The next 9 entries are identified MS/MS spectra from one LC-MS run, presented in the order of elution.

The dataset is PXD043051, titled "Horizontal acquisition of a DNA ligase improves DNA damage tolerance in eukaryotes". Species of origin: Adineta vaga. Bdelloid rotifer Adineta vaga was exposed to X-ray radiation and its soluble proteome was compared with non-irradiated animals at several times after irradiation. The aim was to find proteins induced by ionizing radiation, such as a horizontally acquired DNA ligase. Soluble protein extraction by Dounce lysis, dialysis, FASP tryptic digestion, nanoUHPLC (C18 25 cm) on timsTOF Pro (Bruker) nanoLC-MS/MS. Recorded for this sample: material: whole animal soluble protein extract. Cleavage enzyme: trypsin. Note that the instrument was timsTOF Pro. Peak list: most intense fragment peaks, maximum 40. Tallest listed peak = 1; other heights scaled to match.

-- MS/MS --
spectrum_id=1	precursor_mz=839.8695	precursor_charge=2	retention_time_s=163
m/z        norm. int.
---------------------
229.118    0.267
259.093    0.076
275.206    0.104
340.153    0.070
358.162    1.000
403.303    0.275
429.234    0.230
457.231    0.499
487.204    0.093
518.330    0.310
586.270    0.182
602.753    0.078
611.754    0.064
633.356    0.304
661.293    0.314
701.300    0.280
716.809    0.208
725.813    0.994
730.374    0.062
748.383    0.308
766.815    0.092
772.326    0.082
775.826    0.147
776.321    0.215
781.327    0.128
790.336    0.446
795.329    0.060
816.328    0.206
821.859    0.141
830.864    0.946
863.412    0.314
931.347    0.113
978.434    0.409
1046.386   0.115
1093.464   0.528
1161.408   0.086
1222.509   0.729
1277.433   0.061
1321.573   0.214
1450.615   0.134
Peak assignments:
m/z 275.206: y2 +KK
m/z 403.303: y3 +K
m/z 518.330: y4 +D
m/z 633.356: y5 +D
m/z 748.383: y6 +D
m/z 863.412: y7 +D
m/z 978.434: y8 +D
m/z 1093.464: y9 +D
m/z 1222.509: y10 +E
m/z 611.754: y10^2
m/z 1321.573: y11 +V
m/z 661.293: y11^2
m/z 1450.615: y12 +E
m/z 725.813: y12^2
m/z 790.336: y13^2 +E
m/z 229.118: b2 +VE
m/z 358.162: b3 +E
m/z 457.231: b4 +V
m/z 586.270: b5 +E
m/z 701.300: b6 +D
m/z 816.328: b7 +D
m/z 931.347: b8 +D
m/z 1046.386: b9 +D
m/z 1161.408: b10 +D
m/z 766.815: b13^2 +DKK
m/z 730.374: y6-18
m/z 602.753: y10-18^2
m/z 716.809: y12-18^2
m/z 781.327: y13-18^2
m/z 340.153: b3-18
m/z 429.234: a4
m/z 830.864: precursor-18^2
m/z 259.093: internal-EE
m/z 487.204: internal-EEVE
Top hit: VEEVEDDDDDDKKK
Match probability: 0.99
Alternatives: none in contention
Elemental formula: C67H107N17O33
Monoisotopic mass: 1677.7217 Da
Backbone bonds with an ion: 13 of 13

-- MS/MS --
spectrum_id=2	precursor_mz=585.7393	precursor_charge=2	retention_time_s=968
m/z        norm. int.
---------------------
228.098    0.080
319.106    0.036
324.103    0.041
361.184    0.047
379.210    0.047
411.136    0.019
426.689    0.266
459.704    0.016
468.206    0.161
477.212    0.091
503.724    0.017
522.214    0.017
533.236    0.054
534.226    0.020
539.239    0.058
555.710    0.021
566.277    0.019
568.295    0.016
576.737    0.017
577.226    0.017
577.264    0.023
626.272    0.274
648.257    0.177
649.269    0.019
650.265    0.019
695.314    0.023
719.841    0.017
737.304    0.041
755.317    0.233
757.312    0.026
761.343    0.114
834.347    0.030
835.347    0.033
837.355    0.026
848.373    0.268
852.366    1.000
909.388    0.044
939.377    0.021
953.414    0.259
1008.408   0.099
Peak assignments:
m/z 379.210: y3 +GFR
m/z 539.239: y4 +C(cam)
m/z 626.272: y5 +S
m/z 755.317: y6 +E
m/z 852.366: y7 +P
m/z 426.689: y7^2
m/z 953.414: y8 +T
m/z 477.212: y8^2
m/z 319.106: b3 +GC(cam)T
m/z 522.214: y4-17
m/z 737.304: y6-18
m/z 834.347: y7-18
m/z 835.347: y7-17
m/z 468.206: y8-18^2
m/z 576.737: precursor-18^2
m/z 577.226: precursor-17^2
Top hit: GC(cam)TPESC(cam)GFR
Match probability: 0.99
Alternatives: none in contention
Elemental formula: C46H71N15O17S2
Monoisotopic mass: 1169.4594 Da
Backbone bonds with an ion: 6 of 9
Another precursor seems to contribute: YC(cam)SIDGDADR (2+), giving b2 324.103, y3 361.184, b3 411.136, y6 648.257, y7 761.343, y8 848.373, y9 1008.408

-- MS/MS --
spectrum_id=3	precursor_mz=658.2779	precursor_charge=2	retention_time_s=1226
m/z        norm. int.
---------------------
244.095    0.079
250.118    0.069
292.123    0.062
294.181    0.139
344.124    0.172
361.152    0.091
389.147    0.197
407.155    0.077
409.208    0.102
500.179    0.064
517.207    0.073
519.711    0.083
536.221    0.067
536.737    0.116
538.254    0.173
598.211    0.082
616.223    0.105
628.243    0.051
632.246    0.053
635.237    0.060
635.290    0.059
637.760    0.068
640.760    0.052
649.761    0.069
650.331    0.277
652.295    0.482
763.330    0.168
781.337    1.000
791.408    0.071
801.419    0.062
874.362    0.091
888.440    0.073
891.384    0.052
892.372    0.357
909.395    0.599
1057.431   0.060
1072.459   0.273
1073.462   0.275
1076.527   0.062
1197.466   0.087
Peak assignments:
m/z 294.181: y2 +FK
m/z 409.208: y3 +D
m/z 538.254: y4 +E
m/z 652.295: y5 +N
m/z 781.337: y6 +E
m/z 909.395: y7 +Q
m/z 1072.459: y8 +Y
m/z 536.737: y8^2
m/z 244.095: b2 +EN
m/z 407.155: b3 +Y
m/z 763.330: y6-18
m/z 891.384: y7-18
m/z 892.372: y7-17
m/z 389.147: b3-18
m/z 517.207: b4-18
m/z 649.761: precursor-17^2
m/z 1073.462: y8 13C
Top hit: ENYQENEDFK
Match probability: 0.99
Alternatives: none in contention
Elemental formula: C56H78N14O23
Monoisotopic mass: 1314.5364 Da
Backbone bonds with an ion: 7 of 9

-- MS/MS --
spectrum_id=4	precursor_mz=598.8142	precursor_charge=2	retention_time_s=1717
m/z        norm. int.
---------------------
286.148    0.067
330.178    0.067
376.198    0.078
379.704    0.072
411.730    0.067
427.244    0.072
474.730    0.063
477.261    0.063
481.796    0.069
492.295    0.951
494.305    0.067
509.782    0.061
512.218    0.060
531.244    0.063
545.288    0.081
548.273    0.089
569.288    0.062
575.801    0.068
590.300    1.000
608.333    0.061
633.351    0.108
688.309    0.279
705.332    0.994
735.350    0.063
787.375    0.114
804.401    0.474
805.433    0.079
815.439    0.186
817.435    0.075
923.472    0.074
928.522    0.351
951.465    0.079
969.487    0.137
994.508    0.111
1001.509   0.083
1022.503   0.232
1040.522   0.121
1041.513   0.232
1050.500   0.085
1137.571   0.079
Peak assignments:
m/z 492.295: y4
m/z 969.487: y9
m/z 1040.522: y10 +A
m/z 427.244: b5
m/z 590.300: b6 +Y
m/z 705.332: b7 +D
m/z 804.401: b8 +V
m/z 951.465: b9 +F
m/z 1022.503: b10 +A
m/z 376.198: y3-17
m/z 688.309: b7-17
m/z 787.375: b8-17
m/z 923.472: a9
m/z 994.508: a10
Top hit: RAGAAYDVFAR
Match probability: 0.99
Alternatives: none in contention
Elemental formula: C53H81N17O15
Monoisotopic mass: 1195.6098 Da
Backbone bonds with an ion: 8 of 10

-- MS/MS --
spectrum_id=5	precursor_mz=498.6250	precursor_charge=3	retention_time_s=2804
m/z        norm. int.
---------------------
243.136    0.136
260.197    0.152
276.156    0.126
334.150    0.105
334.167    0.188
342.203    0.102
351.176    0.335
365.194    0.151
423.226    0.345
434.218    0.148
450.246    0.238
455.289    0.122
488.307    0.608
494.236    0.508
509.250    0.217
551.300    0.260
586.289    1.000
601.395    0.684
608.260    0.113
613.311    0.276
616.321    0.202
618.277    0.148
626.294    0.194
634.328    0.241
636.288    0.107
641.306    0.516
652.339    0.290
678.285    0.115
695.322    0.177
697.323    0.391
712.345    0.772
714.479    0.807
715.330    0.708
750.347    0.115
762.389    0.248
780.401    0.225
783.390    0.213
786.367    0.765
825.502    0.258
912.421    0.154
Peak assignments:
m/z 260.197: y2 +IK
m/z 488.307: y4 +EV
m/z 601.395: y5 +I
m/z 714.479: y6 +L
m/z 351.176: b3 +VNH
m/z 450.246: b4 +V
m/z 551.300: b5 +T
m/z 276.156: b5^2
m/z 652.339: b6 +T
m/z 780.401: b7 +Q
m/z 825.502: y7-17
m/z 334.150: b3-17
m/z 634.328: b6-18
m/z 762.389: b7-18
m/z 342.203: internal-IEV
m/z 455.289: internal-LIEV
Top hit: VNHVTTQLIEVIK
Match probability: 0.99
Alternatives: none in contention
Elemental formula: C67H116N18O20
Monoisotopic mass: 1492.8613 Da
Backbone bonds with an ion: 8 of 12

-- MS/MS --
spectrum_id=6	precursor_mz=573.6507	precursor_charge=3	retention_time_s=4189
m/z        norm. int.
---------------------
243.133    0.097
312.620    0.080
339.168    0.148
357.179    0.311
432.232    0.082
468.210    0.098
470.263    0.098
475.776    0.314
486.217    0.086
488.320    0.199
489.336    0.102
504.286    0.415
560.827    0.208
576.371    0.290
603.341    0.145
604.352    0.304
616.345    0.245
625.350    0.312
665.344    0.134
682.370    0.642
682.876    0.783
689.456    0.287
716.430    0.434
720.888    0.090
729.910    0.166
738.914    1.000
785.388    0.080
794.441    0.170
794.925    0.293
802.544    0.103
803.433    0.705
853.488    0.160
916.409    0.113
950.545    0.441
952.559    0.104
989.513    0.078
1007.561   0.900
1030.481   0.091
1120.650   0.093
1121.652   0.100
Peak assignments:
m/z 488.320: y4
m/z 603.341: y5 +D
m/z 716.430: y6 +I
m/z 853.488: y7 +H
m/z 950.545: y8 +P
m/z 475.776: y8^2
m/z 1007.561: y9 +G
m/z 504.286: y9^2
m/z 1120.650: y10 +I
m/z 560.827: y10^2
m/z 625.350: y11^2 +E
m/z 682.370: y12^2 +N
m/z 738.914: y13^2 +L
m/z 803.433: y14^2 +E
m/z 243.133: b2 +IE
m/z 470.263: b4 +LN
m/z 616.345: y11-18^2
m/z 729.910: y13-18^2
m/z 794.925: y14-17^2
m/z 339.168: internal-ELN-18
m/z 357.179: internal-ELN
m/z 486.217: internal-ELNE
m/z 682.876: y12^2 13C
m/z 1121.652: y10 13C
Top hit: IELNEIGPHIDLTVR
Match probability: 0.99
Alternatives: none in contention
Elemental formula: C76H127N21O24
Monoisotopic mass: 1717.9363 Da
Backbone bonds with an ion: 11 of 14

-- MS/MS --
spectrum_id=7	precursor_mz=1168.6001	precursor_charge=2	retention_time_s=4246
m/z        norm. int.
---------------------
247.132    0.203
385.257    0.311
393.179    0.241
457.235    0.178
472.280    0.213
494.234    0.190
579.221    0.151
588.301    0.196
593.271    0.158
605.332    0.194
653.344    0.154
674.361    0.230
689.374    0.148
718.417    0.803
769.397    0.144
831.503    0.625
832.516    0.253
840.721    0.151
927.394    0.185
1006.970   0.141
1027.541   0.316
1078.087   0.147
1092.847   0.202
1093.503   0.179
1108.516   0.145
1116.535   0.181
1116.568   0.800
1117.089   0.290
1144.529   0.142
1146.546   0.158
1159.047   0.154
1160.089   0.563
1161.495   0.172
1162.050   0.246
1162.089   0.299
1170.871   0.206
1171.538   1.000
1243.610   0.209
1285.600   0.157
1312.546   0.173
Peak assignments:
m/z 385.257: y3 +PLR
m/z 1144.529: y10
m/z 1243.610: y11 +V
m/z 605.332: b5
m/z 718.417: b6 +I
m/z 831.503: b7 +I
m/z 588.301: b5-17
m/z 1160.089: precursor-17^2
Top hit: VKYDVIIFDVNNNDSQSPLR
Match probability: 0.90
Alternatives: none in contention
Elemental formula: C103H162N28O34
Monoisotopic mass: 2335.1808 Da
Backbone bonds with an ion: 6 of 19

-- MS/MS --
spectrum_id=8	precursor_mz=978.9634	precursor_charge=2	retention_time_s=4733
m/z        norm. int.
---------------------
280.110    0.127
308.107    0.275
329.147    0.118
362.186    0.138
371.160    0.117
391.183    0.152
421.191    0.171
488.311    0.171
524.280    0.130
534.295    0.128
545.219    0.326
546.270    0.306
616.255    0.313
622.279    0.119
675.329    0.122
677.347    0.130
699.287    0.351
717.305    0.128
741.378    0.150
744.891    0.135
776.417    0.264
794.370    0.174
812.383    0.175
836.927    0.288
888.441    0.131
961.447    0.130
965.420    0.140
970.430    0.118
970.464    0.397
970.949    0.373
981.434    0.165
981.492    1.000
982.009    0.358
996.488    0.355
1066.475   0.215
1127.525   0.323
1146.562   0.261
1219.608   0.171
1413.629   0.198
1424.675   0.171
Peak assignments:
m/z 524.280: y4
m/z 996.488: y8
m/z 1127.525: y9 +M
m/z 329.147: b3 +NDV
m/z 545.219: b5 +DT
m/z 616.255: b6 +A
m/z 717.305: b7 +T
m/z 699.287: b7-18
m/z 812.383: b8-18
Top hit: NDVDTATIMANTWTTFR
Match probability: 0.90
Alternatives: none in contention
Elemental formula: C84H129N23O29S
Monoisotopic mass: 1955.9047 Da
Backbone bonds with an ion: 7 of 16

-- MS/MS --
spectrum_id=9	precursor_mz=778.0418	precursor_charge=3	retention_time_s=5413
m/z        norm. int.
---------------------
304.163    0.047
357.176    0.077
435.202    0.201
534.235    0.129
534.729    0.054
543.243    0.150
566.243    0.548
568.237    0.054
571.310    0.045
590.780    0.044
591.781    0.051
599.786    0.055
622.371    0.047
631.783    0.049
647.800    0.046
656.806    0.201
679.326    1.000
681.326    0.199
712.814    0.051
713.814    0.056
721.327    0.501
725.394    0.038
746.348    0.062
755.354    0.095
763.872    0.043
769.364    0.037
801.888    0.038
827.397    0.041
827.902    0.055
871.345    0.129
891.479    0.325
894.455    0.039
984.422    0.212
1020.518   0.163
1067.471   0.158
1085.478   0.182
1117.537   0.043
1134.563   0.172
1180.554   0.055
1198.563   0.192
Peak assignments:
m/z 304.163: y2 +ER
m/z 435.202: y3 +M
m/z 566.243: y4 +M
m/z 679.326: y5 +L
m/z 891.479: y7 +LV
m/z 1020.518: y8 +E
m/z 1134.563: y9 +N
m/z 871.345: b7
m/z 984.422: b8 +L
m/z 1085.478: b9 +T
m/z 543.243: b9^2
m/z 1198.563: b10 +L
m/z 599.786: b10^2
m/z 656.806: b11^2 +N
m/z 721.327: b12^2 +E
m/z 827.397: b14^2 +LV
m/z 1117.537: y9-17
m/z 1067.471: b9-18
m/z 534.235: b9-18^2
m/z 534.729: b9-17^2
m/z 1180.554: b10-18
m/z 590.780: b10-18^2
m/z 647.800: b11-18^2
m/z 712.814: b12-17^2
m/z 769.364: b13-17^2
m/z 357.176: internal-LNE
m/z 827.902: b14^2 13C
Top hit: MMIHNEDLTLNELVLMMER
Match probability: 0.99
Alternatives: none in contention
Elemental formula: C98H166N26O31S4
Monoisotopic mass: 2331.1095 Da
Backbone bonds with an ion: 10 of 18